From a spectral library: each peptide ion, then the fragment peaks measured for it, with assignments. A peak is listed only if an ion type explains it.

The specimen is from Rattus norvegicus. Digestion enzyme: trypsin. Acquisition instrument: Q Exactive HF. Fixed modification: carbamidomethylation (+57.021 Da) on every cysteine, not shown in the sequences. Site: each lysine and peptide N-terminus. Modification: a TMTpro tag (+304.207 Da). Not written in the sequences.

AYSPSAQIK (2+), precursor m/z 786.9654
```text
    (305.214, 8) <whole tag>
    (348.257, 7) <a1>
    (376.251, 22) <b1>
    (384.188, 3) <int(PSAQ)>
    (451.320, 26) <y1>
    (497.272, 2) <int(PSAQI)>
    (511.320, 4) <a2>
    (539.315, 18) <b2>
    (564.404, 13) <y2>
    (598.352, 5) <a3>
    (608.337, 3) <b3-H2O>
    (626.347, 26) <b3>
    (675.436, 3) <y3-NH3>
    (692.463, 10) <y3>
    (763.501, 7) <y4>
    (777.961, 3) <precursor-H2O^2>
    (782.437, 1) <a5>
    (810.431, 7) <b5>
    (850.531, 3) <y5>
    (853.472, 3) <a6>
    (863.458, 2) <b6-H2O>
    (881.469, 10) <b6>
    (929.574, 1) <y6-H2O>
    (947.584, 34) <y6>
    (981.532, 3) <a7>
    (1009.527, 22) <b7>
    (1034.616, 14) <y7>
    (1094.618, 2) <a8>
    (1122.612, 13) <b8>
    (1197.680, 10) <y8>
    (1572.924, 100) <precursor>
```
Match confidence: 0.99

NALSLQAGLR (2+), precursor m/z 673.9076
```text
    (158.092, 2) <y1-NH3>
    (175.119, 8) <y1>
    (271.176, 1) <y2-NH3>
    (305.215, 3) <whole tag>
    (328.198, 2) <y3-NH3>
    (399.234, 3) <y4-NH3>
    (416.262, 2) <y4>
    (419.258, 4) <b1>
    (462.300, 1) <a2>
    (490.295, 4) <b2>
    (544.320, 1) <y5>
    (603.379, 5) <b3>
    (657.405, 2) <y6>
    (690.411, 7) <b4>
    (744.436, 5) <y7>
    (785.484, 2) <b5-H2O>
    (803.495, 4) <b5>
    (857.521, 4) <y8>
    (928.558, 6) <y9>
    (1002.591, 3) <b7>
    (1346.808, 100) <precursor>
```
Match confidence: 0.99